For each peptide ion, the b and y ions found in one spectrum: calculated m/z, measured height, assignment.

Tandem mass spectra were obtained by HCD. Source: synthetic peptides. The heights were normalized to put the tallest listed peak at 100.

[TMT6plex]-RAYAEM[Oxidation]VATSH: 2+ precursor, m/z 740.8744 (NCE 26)
156.077: 100 = y1
243.109: 47 = y2
344.156: 28 = y3
415.194: 26 = y4
514.262: 10 = y5
569.300: 24 = b8++
619.824: 30 = b9++
663.340: 71 = b10++
820.451: 11 = b5
1066.555: 11 = b7
1137.592: 14 = b8
1238.640: 28 = b9
1325.672: 44 = b10

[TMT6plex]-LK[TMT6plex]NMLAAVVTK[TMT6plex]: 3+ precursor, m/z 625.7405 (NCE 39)
288.700: 1 = y3++
343.254: 7 = b1
350.760: 9 = b2++
376.276: 33 = y1
407.781: 29 = b3++
473.301: 89 = b4++
477.323: 69 = y2
529.843: 85 = b5++
565.362: 99 = b6++
576.392: 55 = y3
600.881: 100 = b7++
650.415: 34 = b8++
675.460: 19 = y4
699.949: 9 = b9++
746.497: 16 = y5
750.473: 2 = b10++
766.984: 3 = y10++
814.555: 2 = b3
817.534: 16 = y6
930.619: 4 = y7
945.596: 2 = b4
1058.680: 2 = b5
1129.717: 2 = b6
1200.754: 2 = b7
1299.822: 1 = b8

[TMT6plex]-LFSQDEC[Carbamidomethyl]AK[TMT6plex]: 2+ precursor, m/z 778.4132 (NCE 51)
343.254: 100 = b1
376.276: 24 = y1
447.313: 11 = y2
490.323: 29 = b2
577.355: 11 = b3
607.344: 6 = y3
705.413: 3 = b4
736.386: 3 = y4
820.440: 14 = b5

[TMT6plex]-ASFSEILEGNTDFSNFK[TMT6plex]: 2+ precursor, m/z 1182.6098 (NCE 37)
301.207: 32 = b1
376.276: 40 = y1
388.239: 34 = b2
523.344: 26 = y2
535.308: 23 = b3
622.340: 30 = b4
637.387: 17 = y3
724.419: 27 = y4
751.382: 100 = b5
864.466: 51 = b6
871.488: 26 = y5
977.551: 22 = b7
986.514: 7 = y6
1087.562: 6 = y7
1106.593: 15 = b8
1163.615: 4 = b9
1201.605: 3 = y8
1258.627: 12 = y9
1277.657: 4 = b10
1387.669: 8 = y10
1493.732: 7 = b12
1500.753: 8 = y11
1613.837: 2 = y12
1829.912: 1 = y14

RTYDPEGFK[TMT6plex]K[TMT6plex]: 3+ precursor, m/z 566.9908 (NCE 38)
376.276: 8 = y1
421.219: 2 = b3
440.805: 1 = y3++
469.315: 14 = y4++
533.837: 3 = y5++
536.246: 77 = b4
582.363: 100 = y6++
639.877: 2 = y7++
662.348: 2 = b9++
721.408: 3 = y8++
733.534: 1 = y2
771.932: 27 = y9++
937.624: 1 = y4

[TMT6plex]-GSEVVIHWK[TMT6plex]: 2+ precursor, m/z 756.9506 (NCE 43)
287.192: 10 = b1
374.224: 12 = b2
376.276: 51 = y1
476.277: 4 = b7++
503.266: 80 = b3
562.355: 65 = y2
602.335: 91 = b4
699.414: 37 = y3
701.403: 100 = b5
812.498: 13 = y4
814.487: 46 = b6
911.566: 5 = y5
951.546: 12 = b7
1010.635: 2 = y6

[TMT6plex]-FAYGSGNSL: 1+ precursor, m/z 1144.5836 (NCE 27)
377.239: 56 = b1
448.276: 90 = b2
477.230: 2 = y5
534.252: 6 = y6
611.339: 100 = b3
668.361: 46 = b4
697.315: 14 = y7
755.393: 42 = b5
768.352: 14 = y8
812.414: 24 = b6
926.457: 49 = b7
1013.489: 42 = b8

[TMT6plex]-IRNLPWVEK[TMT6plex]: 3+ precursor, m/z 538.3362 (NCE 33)
250.181: 6 = b2++
307.203: 27 = b3++
343.254: 3 = b1
363.745: 15 = b4++
376.276: 31 = y1
412.271: 24 = b5++
444.263: 16 = y5++
505.318: 100 = y2
554.845: 17 = b7++
604.387: 54 = y3
613.398: 3 = b3
619.366: 10 = b8++
635.877: 3 = y8++
726.482: 7 = b4
790.466: 16 = y4
887.519: 16 = y5
1000.603: 2 = y6
1009.614: 3 = b6

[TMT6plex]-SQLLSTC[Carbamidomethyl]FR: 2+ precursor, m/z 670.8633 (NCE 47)
175.119: 71 = y1
317.202: 48 = b1
322.187: 16 = y2
445.261: 100 = b2
482.218: 5 = y3
558.345: 61 = b3
583.266: 2 = y4
670.298: 5 = y5
671.429: 17 = b4
758.461: 7 = b5
783.382: 4 = y6
859.509: 2 = b6

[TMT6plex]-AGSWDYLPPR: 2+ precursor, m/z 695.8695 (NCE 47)
175.119: 60 = y1
272.172: 18 = y2
301.207: 27 = b1
358.229: 16 = b2
369.224: 51 = y3
445.261: 23 = b3
482.309: 8 = y4
631.340: 9 = b4
645.372: 22 = y5
746.367: 100 = b5
760.399: 2 = y6
909.430: 10 = b6
946.478: 1 = y7

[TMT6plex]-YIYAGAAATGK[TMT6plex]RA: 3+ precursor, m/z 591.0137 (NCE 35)
246.156: 10 = y2
302.211: 22 = y3++
330.721: 13 = y4++
381.245: 14 = y5++
393.234: 8 = b1
416.764: 25 = y6++
452.282: 25 = y7++
487.801: 16 = y8++
516.312: 52 = y9++
660.435: 15 = y4
740.418: 32 = b4
761.483: 24 = y5
763.443: 13 = b11++
797.440: 100 = b5
832.520: 25 = y6
868.477: 67 = b6
903.557: 24 = y7
939.514: 28 = b7
974.594: 8 = y8
1010.551: 11 = b8
1031.616: 38 = y9
1111.599: 5 = b9

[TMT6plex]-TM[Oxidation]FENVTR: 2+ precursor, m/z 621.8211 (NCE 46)
175.119: 100 = y1
276.167: 17 = y2
331.218: 38 = b1
375.235: 9 = y3
478.253: 13 = b2
489.278: 42 = y4
618.321: 8 = y5
625.322: 8 = b3
754.364: 6 = b4
765.389: 18 = y6
868.407: 4 = b5

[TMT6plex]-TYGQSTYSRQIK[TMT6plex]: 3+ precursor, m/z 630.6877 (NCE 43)
331.218: 48 = b1
376.276: 100 = y1
387.263: 4 = y4++
430.779: 5 = y5++
489.360: 40 = y2
494.281: 27 = b2
512.311: 6 = y6++
551.303: 34 = b3
562.835: 3 = y7++
606.351: 5 = y8++
617.418: 29 = y3
637.322: 11 = b9++
670.380: 3 = y9++
679.361: 35 = b4
698.891: 11 = y10++
701.352: 4 = b10++
757.894: 3 = b11++
766.393: 19 = b5
773.519: 2 = y4
780.423: 17 = y11++
1023.615: 2 = y6
1030.504: 6 = b7
1117.536: 4 = b8
1211.695: 4 = y8
1396.775: 1 = y10
1401.696: 2 = b10